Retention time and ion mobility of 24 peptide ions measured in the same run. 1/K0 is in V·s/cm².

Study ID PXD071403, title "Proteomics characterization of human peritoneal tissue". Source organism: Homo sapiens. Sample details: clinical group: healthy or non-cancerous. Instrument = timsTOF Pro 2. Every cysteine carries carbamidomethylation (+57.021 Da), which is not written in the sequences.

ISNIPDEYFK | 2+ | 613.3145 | 19.0 min | 0.900
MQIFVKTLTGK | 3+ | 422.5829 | 19.4 min | 0.721
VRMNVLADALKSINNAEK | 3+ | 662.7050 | 28.4 min | 0.931
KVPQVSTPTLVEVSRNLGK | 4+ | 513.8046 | 21.6 min | 0.827
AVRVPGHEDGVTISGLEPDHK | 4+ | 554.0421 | 14.5 min | 0.872
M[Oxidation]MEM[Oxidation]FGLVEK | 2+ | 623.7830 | 18.9 min | 0.899
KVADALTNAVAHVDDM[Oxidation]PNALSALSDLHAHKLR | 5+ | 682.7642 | 28.3 min | 0.938
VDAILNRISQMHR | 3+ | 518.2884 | 17.9 min | 0.774
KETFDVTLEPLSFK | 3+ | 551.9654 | 29.2 min | 0.828
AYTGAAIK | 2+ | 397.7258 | 5.8 min | 0.731
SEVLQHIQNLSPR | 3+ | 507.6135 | 17.0 min | 0.836
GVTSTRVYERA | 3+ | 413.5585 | 6.4 min | 0.705
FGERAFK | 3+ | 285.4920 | 6.6 min | 0.653
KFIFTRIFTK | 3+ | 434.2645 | 21.3 min | 0.727
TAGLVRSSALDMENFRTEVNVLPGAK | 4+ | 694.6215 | 28.6 min | 0.915
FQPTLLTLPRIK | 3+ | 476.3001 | 28.3 min | 0.784
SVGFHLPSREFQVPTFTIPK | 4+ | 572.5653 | 31.1 min | 0.886
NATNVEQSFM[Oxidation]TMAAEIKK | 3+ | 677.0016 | 27.6 min | 0.876
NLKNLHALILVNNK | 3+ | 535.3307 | 17.3 min | 0.862
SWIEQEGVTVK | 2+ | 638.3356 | 18.5 min | 0.931
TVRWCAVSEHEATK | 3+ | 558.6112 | 8.4 min | 0.819
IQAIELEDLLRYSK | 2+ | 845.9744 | 32.0 min | 1.101
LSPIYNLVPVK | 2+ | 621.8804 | 29.0 min | 0.897
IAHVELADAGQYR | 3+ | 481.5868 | 13.5 min | 0.765